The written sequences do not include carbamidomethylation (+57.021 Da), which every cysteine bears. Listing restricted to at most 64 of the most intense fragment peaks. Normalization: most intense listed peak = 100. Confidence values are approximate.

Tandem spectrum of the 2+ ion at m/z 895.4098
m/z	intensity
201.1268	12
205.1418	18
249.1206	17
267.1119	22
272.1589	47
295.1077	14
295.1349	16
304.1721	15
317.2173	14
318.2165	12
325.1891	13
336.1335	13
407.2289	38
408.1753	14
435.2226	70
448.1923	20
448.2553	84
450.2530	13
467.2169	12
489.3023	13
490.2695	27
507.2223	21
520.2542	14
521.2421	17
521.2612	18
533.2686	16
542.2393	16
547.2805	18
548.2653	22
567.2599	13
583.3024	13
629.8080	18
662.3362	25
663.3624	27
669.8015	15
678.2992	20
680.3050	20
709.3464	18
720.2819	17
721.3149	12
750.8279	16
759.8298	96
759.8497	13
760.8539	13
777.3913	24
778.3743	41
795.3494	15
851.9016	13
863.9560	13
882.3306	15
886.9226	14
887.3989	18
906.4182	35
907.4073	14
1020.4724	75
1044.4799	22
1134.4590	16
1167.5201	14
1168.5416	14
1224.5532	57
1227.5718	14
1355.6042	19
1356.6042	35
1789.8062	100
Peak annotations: b2 at 201.1268; b3 at 272.1589; YM internal at 295.1077; y3 at 317.2173; a4 at 407.2289; b4 at 435.2226; y4 at 448.2553; y12²⁺ at 678.2992; y13-H2O²⁺ at 750.8279; y13²⁺ at 759.8298; y7 at 777.3913; y14²⁺ at 795.3494; y15²⁺ at 851.9016; y8 at 906.4182; y9 at 1020.4724; y10 at 1167.5201; y11 at 1224.5532; y12 at 1355.6042; parent at 1789.8062
Peptide: SLAYMGFNEDDVMIGK
Probability correct: 0.99
Formula: C78H120N18O26S2 | Theoretical neutral mass: 1788.8063 Da | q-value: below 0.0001 | Source protein: 3-isopropylmalate dehydratase large subunit (leuC, A5FKC6) | Position in protein: 320-335 | Order not fixed by the main ion series: D10-V12, I14-K16

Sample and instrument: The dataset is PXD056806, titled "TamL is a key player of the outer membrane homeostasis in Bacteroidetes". Sample origin: Flavobacterium johnsoniae. The sample: medium: CYE medium. The protein sample was treated with trypsin for digestion. Instrument for these spectra: timsTOF Pro.